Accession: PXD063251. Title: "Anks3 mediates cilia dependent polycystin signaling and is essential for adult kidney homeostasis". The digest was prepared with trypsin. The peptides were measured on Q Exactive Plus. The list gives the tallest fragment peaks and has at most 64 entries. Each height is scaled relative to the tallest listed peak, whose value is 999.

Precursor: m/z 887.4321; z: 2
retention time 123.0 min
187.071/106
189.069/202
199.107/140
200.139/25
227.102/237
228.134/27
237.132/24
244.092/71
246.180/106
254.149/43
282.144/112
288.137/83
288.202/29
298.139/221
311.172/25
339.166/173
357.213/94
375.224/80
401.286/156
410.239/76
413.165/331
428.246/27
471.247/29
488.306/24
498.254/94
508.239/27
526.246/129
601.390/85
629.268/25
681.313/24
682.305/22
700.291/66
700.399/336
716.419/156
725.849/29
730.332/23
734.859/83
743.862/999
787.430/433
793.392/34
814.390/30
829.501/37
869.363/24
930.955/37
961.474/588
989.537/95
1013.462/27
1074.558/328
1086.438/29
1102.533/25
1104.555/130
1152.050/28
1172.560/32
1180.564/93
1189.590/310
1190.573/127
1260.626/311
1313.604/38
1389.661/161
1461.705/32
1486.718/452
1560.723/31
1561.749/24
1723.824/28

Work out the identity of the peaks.
y2 +LR at 288.202, y3 +L at 401.286, y6 +PSD at 700.399, y7 +S at 787.430, y8 +C(+71.04) at 961.474, y9 +L at 1074.558, y10 +D at 1189.590, y11 +A at 1260.626, y12 +E at 1389.661, y13 +P at 1486.718, y13^2 at 743.862, y14^2 +V at 793.392, b2 +MG at 189.069, b3 +V at 288.137, b7 at 700.291, y10-17 at 1172.560, y13-18^2 at 734.859, int. AD at 187.071, int. PE-28 at 199.107, int. PE at 227.102, int. GVP at 254.149, int. PEA at 298.139, int. PEAD at 413.165, int. PEADL at 526.246

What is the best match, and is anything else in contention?
MGVPEADLC(+71.04)SPSDLLR
How sure: fairly high
Competing matches: none in contention

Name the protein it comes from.
Leucine-rich repeat and calponin homology domain-containing protein 4 (Lrch4, Q921G6), residues 611 to 626.

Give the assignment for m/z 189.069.
m/z 189.069 is due to b2, that is, the first 2 residues (MG), charge 1+.

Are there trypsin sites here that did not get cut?
None.

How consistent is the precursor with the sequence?
The error is +3.3 ppm, given a calculated m/z of 887.4291.